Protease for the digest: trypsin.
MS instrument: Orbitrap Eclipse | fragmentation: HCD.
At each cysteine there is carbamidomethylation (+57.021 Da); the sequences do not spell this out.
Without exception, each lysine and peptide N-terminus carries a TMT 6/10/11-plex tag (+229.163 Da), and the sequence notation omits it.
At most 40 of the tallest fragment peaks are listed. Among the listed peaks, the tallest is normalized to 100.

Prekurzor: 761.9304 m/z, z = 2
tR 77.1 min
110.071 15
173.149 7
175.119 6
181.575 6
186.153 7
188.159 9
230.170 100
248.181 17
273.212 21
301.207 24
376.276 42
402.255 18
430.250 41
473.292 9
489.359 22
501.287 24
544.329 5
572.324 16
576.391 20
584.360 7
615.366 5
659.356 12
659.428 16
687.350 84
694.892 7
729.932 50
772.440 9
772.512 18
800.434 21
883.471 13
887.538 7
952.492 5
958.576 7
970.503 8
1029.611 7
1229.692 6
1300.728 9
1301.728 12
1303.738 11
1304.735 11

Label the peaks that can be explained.
mz,ion
230.17,cleaved tag
273.21,a1
301.21,b1
376.28,y1
402.26,a2
430.25,b2
473.29,a3
489.36,y2
501.29,b3
544.33,a4
572.32,b4
576.39,y3
659.36,a5
659.43,y4-CH4SO
687.35,b5
729.93,precursor-CH4SO++
772.44,a6
772.51,y5-CH4SO
800.43,b6
883.47,b7-CH4SO
887.54,y6-CH4SO
958.58,y7-CH4SO
970.50,b8-CH4SO
1029.61,y8-CH4SO

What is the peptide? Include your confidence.
AEAADLM[+15.9949]SLK
Assignment confidence: 99%
Also possible: -